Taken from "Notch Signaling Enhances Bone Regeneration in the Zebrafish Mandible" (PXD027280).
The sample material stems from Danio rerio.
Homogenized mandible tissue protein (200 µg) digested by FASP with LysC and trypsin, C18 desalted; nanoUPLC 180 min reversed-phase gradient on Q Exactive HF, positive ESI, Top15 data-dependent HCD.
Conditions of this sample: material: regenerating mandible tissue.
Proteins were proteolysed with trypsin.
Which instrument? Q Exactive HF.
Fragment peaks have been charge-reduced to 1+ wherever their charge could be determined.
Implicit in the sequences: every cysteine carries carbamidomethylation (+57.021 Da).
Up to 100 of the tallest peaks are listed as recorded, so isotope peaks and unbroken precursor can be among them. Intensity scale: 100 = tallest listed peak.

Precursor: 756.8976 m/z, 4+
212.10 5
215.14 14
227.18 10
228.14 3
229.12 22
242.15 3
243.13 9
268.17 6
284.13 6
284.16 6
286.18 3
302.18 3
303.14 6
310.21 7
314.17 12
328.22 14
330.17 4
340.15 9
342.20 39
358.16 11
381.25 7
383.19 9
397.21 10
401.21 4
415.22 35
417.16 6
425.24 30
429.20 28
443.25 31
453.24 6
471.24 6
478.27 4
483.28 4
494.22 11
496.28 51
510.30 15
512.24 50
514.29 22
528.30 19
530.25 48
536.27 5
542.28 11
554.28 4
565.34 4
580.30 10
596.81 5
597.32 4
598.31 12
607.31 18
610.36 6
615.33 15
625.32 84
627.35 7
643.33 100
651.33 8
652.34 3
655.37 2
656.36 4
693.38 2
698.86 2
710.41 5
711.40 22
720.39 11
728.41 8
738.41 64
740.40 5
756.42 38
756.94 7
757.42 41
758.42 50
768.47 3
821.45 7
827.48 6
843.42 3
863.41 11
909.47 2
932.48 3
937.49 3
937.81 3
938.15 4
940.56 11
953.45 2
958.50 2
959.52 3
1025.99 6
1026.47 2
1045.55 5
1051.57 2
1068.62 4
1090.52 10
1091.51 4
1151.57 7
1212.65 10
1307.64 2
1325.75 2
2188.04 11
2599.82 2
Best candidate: ITSPVLIIHGTEDEVIDFSHGLALYER
How sure: 0.90
Monoisotopic mass: 3023.5604 Da
Error: +0.3 ppm
Share of listed intensity explained: 6%
Bonds covered: 9 of 26
Organism: Danio rerio
Observed mass: 3023.561 Da
Residues the ladder does not order: I1-T2, S3-I8, G10-I16, G21-A23, L24-R27
Assigned peaks: b2 at 215.14 | y19 at 2188.04 | y4 at 580.30 | y7 at 821.45 | b3-H2O at 284.16 | y8-NH3^2 at 471.24 | y18^2 at 1025.99 | y9 at 1045.55 | y10^2 at 596.81 | y25^3 at 937.49 | y11 at 1307.64 | y8 at 958.50